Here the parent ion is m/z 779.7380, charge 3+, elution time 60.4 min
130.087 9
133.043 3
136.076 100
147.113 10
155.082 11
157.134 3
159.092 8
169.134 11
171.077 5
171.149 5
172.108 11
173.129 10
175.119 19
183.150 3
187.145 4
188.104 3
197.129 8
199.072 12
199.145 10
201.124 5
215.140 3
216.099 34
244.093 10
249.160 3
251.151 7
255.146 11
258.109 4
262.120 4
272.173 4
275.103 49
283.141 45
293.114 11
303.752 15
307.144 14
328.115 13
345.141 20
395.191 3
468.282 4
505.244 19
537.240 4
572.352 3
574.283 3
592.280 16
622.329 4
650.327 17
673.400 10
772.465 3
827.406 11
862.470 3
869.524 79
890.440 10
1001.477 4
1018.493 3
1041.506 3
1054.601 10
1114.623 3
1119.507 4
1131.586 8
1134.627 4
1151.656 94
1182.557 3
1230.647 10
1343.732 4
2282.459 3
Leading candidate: TNELGDAGVHLVLQGLQSPTC(cam)K
Confidence: 99%
Modifications: carbamidomethylation on C21
Chemical formula: C99H165N29O34S
Mass error: +5.4 ppm
Matched intensity: 24%
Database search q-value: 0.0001
Protein's organism: Equus caballus
Neutral mass: 2336.192 Da
Stretches of unproven order: T1-N2, L4-H10, G15-Q17, P19-T20
Annotated peaks:
mz,ion
130.087,y1-NH3
133.043,immonium C(cam)
147.113,y1
188.104,a2
199.072,b2-NH3
216.099,b2
244.093,GDA internal
307.144,y2
328.115,b3-NH3
345.141,b3
505.244,y4
592.280,y5
890.440,y8
1001.477,y9-NH3
1018.493,y9
1131.586,y10
1230.647,y11
1343.732,y12

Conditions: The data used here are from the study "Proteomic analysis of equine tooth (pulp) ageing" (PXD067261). Source organism: Equus caballus. Label-free proteomics of horse cheek tooth dental pulp to characterise protein changes with ageing and dental disease. Teeth came from mature adult, old healthy and diseased (apical infection) horses, with old healthy teeth as age-matched controls for disease. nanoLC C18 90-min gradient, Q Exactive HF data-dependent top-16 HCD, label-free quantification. Sample conditions: material: dental pulp of cheek tooth; extract: guanidine hydrochloride extract. Peptides were produced with trypsin as the protease. Acquisition was done on Q Exactive HF.